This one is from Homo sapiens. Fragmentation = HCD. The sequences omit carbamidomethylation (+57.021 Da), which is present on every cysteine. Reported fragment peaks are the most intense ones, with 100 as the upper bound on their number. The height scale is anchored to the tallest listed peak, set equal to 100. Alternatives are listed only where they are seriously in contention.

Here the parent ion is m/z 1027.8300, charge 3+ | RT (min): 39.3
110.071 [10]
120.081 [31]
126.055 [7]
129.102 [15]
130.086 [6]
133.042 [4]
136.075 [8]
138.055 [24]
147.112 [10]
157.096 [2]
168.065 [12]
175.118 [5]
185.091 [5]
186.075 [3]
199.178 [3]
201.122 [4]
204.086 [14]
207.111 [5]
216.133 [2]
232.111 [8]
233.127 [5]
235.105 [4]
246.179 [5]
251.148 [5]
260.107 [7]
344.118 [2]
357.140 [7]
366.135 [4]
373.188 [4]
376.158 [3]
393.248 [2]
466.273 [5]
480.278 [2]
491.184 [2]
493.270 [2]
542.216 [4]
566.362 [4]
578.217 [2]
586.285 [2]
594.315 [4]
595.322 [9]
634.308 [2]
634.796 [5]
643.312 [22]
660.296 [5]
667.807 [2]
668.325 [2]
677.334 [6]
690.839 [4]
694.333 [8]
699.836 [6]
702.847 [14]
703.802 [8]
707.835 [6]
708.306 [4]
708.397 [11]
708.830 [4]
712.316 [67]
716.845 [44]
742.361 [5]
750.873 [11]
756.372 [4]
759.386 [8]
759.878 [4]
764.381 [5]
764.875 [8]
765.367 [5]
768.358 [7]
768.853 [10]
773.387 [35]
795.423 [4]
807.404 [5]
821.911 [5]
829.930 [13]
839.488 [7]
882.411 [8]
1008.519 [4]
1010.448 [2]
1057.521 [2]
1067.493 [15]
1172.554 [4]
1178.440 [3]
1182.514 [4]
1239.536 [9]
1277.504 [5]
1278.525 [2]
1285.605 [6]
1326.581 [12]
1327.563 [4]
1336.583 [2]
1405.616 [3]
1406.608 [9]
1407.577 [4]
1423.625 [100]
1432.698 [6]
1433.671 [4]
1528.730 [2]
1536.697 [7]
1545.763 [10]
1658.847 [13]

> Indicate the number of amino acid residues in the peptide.
It contains 27 residues.

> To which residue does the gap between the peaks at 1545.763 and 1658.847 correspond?
Gap of 113.084 observed, consistent with residue mass 113.084 for leucine or isoleucine (L/I).

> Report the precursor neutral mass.
First m/z − 1.00728, then × 3: 3080.468 Da.

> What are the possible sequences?
SKHLEISFDNNFLIPSGDGQCQNSFVK
Probability: 0.99

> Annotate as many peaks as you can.
1423.625 y13, 712.316 y13²⁺, 716.845 b12²⁺, 773.387 b13²⁺, 120.081 immonium F, 643.312 b11²⁺, 129.102 y1-H2O, 1067.493 y9, 829.930 b14²⁺, 1658.847 b14, 1326.581 y12, 708.397 b6, 1545.763 b13, 768.853 y14²⁺, 147.112 y1, 110.071 immonium H, 1406.608 y13-NH3, 1239.536 y11, 595.322 b5, 703.802 y13-NH3²⁺, 764.875 b13-NH3²⁺, 882.411 y7, 357.140 internal PSGD, 1536.697 y14, 130.086 y1-NH3, 1432.698 b12, 707.835 b12-H2O²⁺, 1285.605 b11, 246.179 y2, 185.091 internal PS, 251.148 internal HL, 764.381 b13-H2O²⁺, 207.111 internal SF-CO, 466.273 b4, 634.796 b11-NH3²⁺, 594.315 y5, 1433.671 y25²⁺, 1182.514 y10, 235.105 internal SF, 542.216 internal PSGDGQ, 133.042 immonium C(cam), 201.122 internal IS, 795.423 b7, 1405.616 y13-H2O, 376.158 internal NNF, 393.248 y3, 491.184 internal FDNN, 1336.583 b24-NH3²⁺, 1057.521 b9, 586.285 b10²⁺, 216.133 b2, 480.278 y4, 344.118 internal DNN, 1528.730 b13-NH3, 634.308 b11-H2O²⁺, 157.096 internal PS-CO

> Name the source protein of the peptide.
Cubilin (CUBN, O60494), residues 2840 to 2866.

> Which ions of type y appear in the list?
y1, y2, y3, y4, y5, y7, y9, y10, y11, y12, y13, y14 and y25.

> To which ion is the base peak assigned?
The peak at m/z 1423.625 is the ion y13, which here means the last 13 residues (PSGDGQCQNSFVK), charge 1+.